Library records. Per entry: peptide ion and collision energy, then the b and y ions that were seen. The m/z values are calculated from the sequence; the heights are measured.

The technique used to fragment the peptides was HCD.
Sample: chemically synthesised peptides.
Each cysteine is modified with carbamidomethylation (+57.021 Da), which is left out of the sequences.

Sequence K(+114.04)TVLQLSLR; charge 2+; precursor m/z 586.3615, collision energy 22
175.119 / 20 (y1)
288.203 / 12 (y2)
344.193 / 56 (b2)
375.235 / 46 (y3)
443.261 / 61 (b3)
488.319 / 47 (y4)
556.345 / 38 (b4)
616.378 / 59 (y5)
684.404 / 26 (b5)
729.462 / 89 (y6)
797.488 / 29 (b6)
828.530 / 100 (y7)
884.520 / 7 (b7)
929.578 / 22 (y8)
997.604 / 9 (b8)

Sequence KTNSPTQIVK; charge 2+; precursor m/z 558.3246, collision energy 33
147.113 / 100 (y1)
230.150 / 18 (b2)
246.181 / 49 (y2)
359.265 / 16 (y3)
685.424 / 32 (y6)
757.384 / 63 (b7)
772.456 / 23 (y7)
870.468 / 58 (b8)
886.499 / 33 (y8)
969.536 / 16 (b9)
987.547 / 35 (y9)

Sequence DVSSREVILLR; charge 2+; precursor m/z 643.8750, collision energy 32
175.119 / 41 (y1)
215.103 / 7 (b2)
401.287 / 4 (y3)
514.371 / 7 (y4)
536.827 / 7 (y9^2)
586.362 / 100 (y10^2)
742.482 / 11 (y6)
773.379 / 7 (b7)
886.463 / 15 (b8)
999.547 / 15 (b9)
1112.631 / 11 (b10)

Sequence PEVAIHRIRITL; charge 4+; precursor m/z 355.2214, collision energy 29
132.102 / 7 (y1)
227.103 / 32 (b2)
233.150 / 5 (y2)
303.531 / 6 (y7^3)
326.171 / 29 (b3)
341.226 / 2 (y8^3)
358.217 / 9 (b9^3)
364.905 / 2 (y9^3)
386.264 / 9 (y6^2)
395.912 / 2 (b10^3)
397.208 / 19 (b4)
429.595 / 9 (b11^3)
454.793 / 100 (y7^2)
502.335 / 3 (y4)
511.335 / 28 (y8^2)
536.822 / 2 (b9^2)
546.854 / 68 (y9^2)
596.388 / 10 (y10^2)
615.419 / 5 (y5)

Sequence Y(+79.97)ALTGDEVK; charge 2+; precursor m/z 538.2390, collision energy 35
147.113 / 22 (y1)
246.181 / 29 (y2)
315.074 / 53 (b2)
375.224 / 11 (y3)
428.158 / 4 (b3)
490.251 / 8 (y4)
547.272 / 56 (y5)
648.320 / 100 (y6)
761.404 / 52 (y7)
832.441 / 17 (y8)

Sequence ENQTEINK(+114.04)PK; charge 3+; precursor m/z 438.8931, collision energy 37
147.113 / 18 (y1)
244.093 / 6 (b2)
244.166 / 100 (y2)
372.151 / 8 (b3)
473.199 / 6 (b4)
486.303 / 28 (y3)
600.346 / 31 (y4)
602.242 / 2 (b5)
713.430 / 9 (y5)
842.473 / 2 (y6)

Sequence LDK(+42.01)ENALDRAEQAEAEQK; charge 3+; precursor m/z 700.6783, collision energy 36
147.113 / 69 (y1)
229.118 / 40 (b2)
275.171 / 87 (y2)
399.224 / 91 (b3)
404.214 / 25 (y3)
475.251 / 83 (y4)
528.266 / 16 (b4)
580.289 / 34 (y10^2)
604.294 / 28 (y5)
637.802 / 17 (y11^2)
675.331 / 34 (y6)
694.344 / 32 (y12^2)
713.346 / 23 (b6)
729.863 / 44 (y13^2)
786.884 / 100 (y14^2)
803.389 / 20 (y7)
851.406 / 90 (y15^2)
913.432 / 13 (b16^2)
932.432 / 7 (y8)
936.458 / 40 (y16^2)
941.457 / 15 (b8)
993.972 / 47 (y17^2)
1159.570 / 7 (y10)
1274.597 / 11 (y11)
1387.681 / 6 (y12)

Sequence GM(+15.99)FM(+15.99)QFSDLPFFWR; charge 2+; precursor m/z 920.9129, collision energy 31
175.119 / 31 (y1)
205.064 / 25 (b2)
352.133 / 22 (b3)
361.198 / 25 (y2)
499.168 / 8 (b4)
508.267 / 15 (y3)
655.335 / 8 (y4)
752.388 / 100 (y5)
865.472 / 70 (y6)
980.499 / 18 (y7)
1067.531 / 67 (y8)
1214.599 / 54 (y9)
1342.658 / 39 (y10)
1489.693 / 3 (y11)

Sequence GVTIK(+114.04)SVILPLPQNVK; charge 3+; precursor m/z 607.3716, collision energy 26
157.097 / 4 (b2)
258.145 / 4 (b3)
293.171 / 3 (y5^2)
360.224 / 1 (y3)
371.229 / 2 (b4)
398.240 / 34 (y7^2)
400.237 / 2 (b7^2)
454.782 / 11 (y8^2)
456.779 / 5 (b8^2)
513.321 / 2 (b9^2)
561.848 / 2 (b10^2)
585.336 / 49 (y5)
613.367 / 4 (b5)
698.420 / 5 (y6)
700.399 / 2 (b6)
725.443 / 5 (y12^2)
781.985 / 2 (y13^2)
795.472 / 100 (y7)
799.467 / 13 (b7)
832.509 / 5 (y14^2)
908.556 / 9 (y8)
912.551 / 33 (b8)
1021.640 / 3 (y9)
1025.635 / 14 (b9)
1207.741 / 1 (y11)